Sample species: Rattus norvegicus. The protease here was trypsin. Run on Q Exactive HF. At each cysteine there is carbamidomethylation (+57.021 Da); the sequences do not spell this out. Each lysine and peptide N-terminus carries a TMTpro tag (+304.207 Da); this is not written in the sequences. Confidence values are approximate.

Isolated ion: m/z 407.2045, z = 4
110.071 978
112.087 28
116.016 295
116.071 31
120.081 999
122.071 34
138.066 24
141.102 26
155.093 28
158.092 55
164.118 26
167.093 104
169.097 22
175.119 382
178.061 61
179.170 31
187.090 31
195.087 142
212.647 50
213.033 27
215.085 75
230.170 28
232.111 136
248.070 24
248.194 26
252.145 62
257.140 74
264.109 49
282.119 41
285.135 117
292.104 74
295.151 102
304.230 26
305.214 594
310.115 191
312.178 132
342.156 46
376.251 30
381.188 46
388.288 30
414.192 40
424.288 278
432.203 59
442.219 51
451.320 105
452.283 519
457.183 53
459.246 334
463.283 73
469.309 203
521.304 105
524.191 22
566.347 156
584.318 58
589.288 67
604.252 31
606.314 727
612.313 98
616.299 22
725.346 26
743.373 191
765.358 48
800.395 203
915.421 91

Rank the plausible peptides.
FCVDGHFFHR, probability 99%

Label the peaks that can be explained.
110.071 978 H immonium
112.087 28 R-NH3 immonium
116.016 295 unassigned
116.071 31 unassigned
120.081 999 F immonium
122.071 34 unassigned
138.066 24 unassigned
141.102 26 unassigned
155.093 28 unassigned
158.092 55 y1-NH3
164.118 26 unassigned
167.093 104 int(GH-CO)
169.097 22 unassigned
175.119 382 y1
178.061 61 unassigned
179.170 31 unassigned
187.090 31 unassigned
195.087 142 int(GH)
212.647 50 unassigned
213.033 27 unassigned
215.085 75 unassigned
230.170 28 unassigned
232.111 136 unassigned
248.070 24 unassigned
248.194 26 unassigned
252.145 62 unassigned
257.140 74 int(HF-CO)
264.109 49 unassigned
282.119 41 unassigned
285.135 117 int(HF)
292.104 74 unassigned
295.151 102 y2-NH3
304.230 26 unassigned
305.214 594 whole tag
310.115 191 int(DGH)
312.178 132 y2
342.156 46 int(GHF)
376.251 30 unassigned
381.188 46 unassigned
388.288 30 unassigned
414.192 40 unassigned
424.288 278 a1
432.203 59 int(HFF)
442.219 51 y3-NH3
451.320 105 unassigned
452.283 519 b1
457.183 53 int(DGHF)
459.246 334 y3
463.283 73 unassigned
469.309 203 unassigned
521.304 105 unassigned
524.191 22 unassigned
566.347 156 unassigned
584.318 58 a2
589.288 67 y4-NH3
604.252 31 unassigned
606.314 727 y4
612.313 98 b2
616.299 22 unassigned
725.346 26 unassigned
743.373 191 y5
765.358 48 unassigned
800.395 203 y6
915.421 91 y7

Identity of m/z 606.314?
m/z 606.314: y4, the last 4 residues (FFHR), charge 1+.

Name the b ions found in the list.
b1 and b2.

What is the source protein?
[F-actin]-monooxygenase MICAL1 (Mical1, D3ZBP4), residues 694 to 703.